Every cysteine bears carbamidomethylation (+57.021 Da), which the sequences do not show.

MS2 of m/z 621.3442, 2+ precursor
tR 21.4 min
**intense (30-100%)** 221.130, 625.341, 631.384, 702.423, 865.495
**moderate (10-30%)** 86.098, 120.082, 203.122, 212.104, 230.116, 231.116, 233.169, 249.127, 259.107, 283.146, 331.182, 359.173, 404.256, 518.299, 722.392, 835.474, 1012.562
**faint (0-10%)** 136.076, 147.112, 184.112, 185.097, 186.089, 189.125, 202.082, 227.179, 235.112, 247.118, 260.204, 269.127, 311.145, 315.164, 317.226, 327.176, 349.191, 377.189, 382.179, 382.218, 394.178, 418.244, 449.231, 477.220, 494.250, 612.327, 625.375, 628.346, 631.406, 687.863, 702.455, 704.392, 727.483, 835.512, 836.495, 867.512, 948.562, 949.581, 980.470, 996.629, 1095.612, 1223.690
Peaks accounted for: immonium L/I at 86.098, immonium F at 120.082, immonium Y at 136.076, y1 at 147.112, NS internal at 202.082, b3-H2O at 212.104, TF-CO internal at 221.130, b3 at 230.116, TF-H2O internal at 231.116, YA internal at 235.112, TF internal at 249.127, NSG internal at 259.107, y2 at 260.204, FY-CO internal at 283.146, FY internal at 311.145, y3 at 317.226, a4 at 349.191, b4-H2O at 359.173, b4 at 377.189, FYA internal at 382.179, y4 at 404.256, y5 at 518.299, p-H2O++ at 612.327, y6 at 631.384, y7 at 702.423, y8 at 865.495, y9 at 1012.562, y10-H2O at 1095.612
Proposed sequence: GATFYALNSGLK (almost certain, 99%)
Chemical formula: C57H88N14O17
Monoisotopic mass: 1240.6452 Da
Mass error: +23.1 ppm
Explained intensity: 65%
Source protein: Uncharacterized protein (MS3_00001676, A0A922LXF2)
Location: 203-214
Organism: Schistosoma haematobium
Neutral mass: 1240.674 Da
Order not shown by the fragments: G1-T3

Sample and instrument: Species: Schistosoma haematobium. Sample conditions: run type: fraction series; strain: Egyptian strain; extract: OFFGEL fraction, trypsin digest; fraction: 23. Cleaved with trypsin. Acquisition was done on TripleTOF 5600.